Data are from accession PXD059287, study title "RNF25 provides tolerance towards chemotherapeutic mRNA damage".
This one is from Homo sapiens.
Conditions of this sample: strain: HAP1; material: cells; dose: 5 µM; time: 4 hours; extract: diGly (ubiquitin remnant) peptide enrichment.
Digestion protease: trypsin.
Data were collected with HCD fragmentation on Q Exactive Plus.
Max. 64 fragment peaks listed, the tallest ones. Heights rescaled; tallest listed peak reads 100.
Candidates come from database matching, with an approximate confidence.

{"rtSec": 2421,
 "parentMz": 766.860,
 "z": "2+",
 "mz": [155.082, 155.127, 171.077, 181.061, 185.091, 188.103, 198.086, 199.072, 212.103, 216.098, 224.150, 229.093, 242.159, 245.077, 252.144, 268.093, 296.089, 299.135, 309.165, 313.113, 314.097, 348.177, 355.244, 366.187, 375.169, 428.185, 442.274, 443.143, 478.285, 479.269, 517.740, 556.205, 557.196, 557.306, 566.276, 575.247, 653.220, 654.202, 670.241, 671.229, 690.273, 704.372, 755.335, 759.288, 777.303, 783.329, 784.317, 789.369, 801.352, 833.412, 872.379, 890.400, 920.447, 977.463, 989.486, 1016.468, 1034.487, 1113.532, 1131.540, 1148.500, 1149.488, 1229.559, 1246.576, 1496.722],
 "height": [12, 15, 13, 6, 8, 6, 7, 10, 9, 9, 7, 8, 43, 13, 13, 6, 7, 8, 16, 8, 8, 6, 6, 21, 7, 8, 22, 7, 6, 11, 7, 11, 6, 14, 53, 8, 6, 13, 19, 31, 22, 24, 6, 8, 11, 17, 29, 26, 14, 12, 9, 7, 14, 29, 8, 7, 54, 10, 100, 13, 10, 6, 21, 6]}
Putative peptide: SAQQESLPYNMEK(+8.01)
Chance of being right: 45%
Assigned peaks: y1 +K(+8.01) = 155.127; y6 = 789.369; y8 +SL = 989.486; y10 +QE = 1246.576; y10-NH3 = 1229.559